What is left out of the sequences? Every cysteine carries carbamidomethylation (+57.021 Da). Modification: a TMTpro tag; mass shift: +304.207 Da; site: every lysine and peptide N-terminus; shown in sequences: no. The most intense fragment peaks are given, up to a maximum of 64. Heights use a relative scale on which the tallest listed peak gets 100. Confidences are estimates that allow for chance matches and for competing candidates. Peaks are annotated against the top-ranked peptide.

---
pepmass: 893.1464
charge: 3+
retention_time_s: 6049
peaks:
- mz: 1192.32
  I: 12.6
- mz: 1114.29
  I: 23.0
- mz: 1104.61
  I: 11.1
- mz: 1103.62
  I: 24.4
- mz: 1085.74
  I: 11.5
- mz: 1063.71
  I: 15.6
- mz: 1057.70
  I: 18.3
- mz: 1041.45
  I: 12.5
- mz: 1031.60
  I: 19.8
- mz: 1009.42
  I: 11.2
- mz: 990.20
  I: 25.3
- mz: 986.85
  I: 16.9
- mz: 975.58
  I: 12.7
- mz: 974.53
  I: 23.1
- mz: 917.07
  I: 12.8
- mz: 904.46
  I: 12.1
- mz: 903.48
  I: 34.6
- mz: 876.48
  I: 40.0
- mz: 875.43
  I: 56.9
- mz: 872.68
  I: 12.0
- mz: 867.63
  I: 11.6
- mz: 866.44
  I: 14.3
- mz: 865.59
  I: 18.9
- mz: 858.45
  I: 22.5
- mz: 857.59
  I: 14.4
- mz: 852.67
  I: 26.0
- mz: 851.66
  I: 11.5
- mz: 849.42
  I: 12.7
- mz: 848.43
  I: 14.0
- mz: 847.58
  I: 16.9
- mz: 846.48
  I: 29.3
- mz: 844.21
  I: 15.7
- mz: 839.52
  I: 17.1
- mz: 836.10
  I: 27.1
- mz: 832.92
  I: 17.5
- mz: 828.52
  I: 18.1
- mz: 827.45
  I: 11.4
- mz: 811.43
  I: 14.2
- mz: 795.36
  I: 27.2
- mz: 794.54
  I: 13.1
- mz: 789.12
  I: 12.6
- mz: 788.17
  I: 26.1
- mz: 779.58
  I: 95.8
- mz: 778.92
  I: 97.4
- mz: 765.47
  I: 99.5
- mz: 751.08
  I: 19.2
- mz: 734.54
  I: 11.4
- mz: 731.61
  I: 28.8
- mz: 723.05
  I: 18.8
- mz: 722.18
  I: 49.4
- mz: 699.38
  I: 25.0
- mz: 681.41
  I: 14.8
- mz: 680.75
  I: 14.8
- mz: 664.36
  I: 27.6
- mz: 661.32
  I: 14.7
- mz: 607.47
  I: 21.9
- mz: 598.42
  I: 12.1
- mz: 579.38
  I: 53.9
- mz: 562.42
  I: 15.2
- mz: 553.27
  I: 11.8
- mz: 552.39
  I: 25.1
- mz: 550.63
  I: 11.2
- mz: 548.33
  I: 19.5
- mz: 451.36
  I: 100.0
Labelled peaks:
y_1	451.36
y_2	552.39
y_3	699.38
y_4	846.48
y_5	903.48
y_6	974.53
y_7	1103.62
b_7	1031.60
b_11++	731.61
b_12++	788.17
b_13++	852.67
b_16++	990.20
b_17++	1063.71
b_18++	1114.29
y_4-H2O	828.52
b_12-H2O++	778.92
y_2 isotope	553.27
y_4 isotope	847.58
y_5 isotope	904.46
y_6 isotope	975.58
y_7 isotope	1104.61
Peptide call: ANALEEVSIETIEAGFM[+15.9949]TK (90%)
Formula: C105[13C]14H195N23[15N]4O39S | Calculated monoisotopic mass: 2676.4177 Da | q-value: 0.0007 | Organism: Homo sapiens | Specificity: one end was not made by the enzyme | Order not fixed by the main ion series: A1-V7, S8-T11

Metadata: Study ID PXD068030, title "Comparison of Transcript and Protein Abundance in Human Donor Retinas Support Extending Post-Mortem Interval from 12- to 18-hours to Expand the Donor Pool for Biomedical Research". The sample was sourced from Homo sapiens. Conditions of this sample: material: retina (macular punch inferior to fovea); mixed in multiplex: post-mortem interval 12 h and 18 h, 7 donors; fraction: high pH fraction 26% acetonitrile. The proteins had been digested by trypsin. The instrument in this experiment was Orbitrap Eclipse; ions were fragmented by CID. Expect fragment mass errors of up to 0.5 m/z.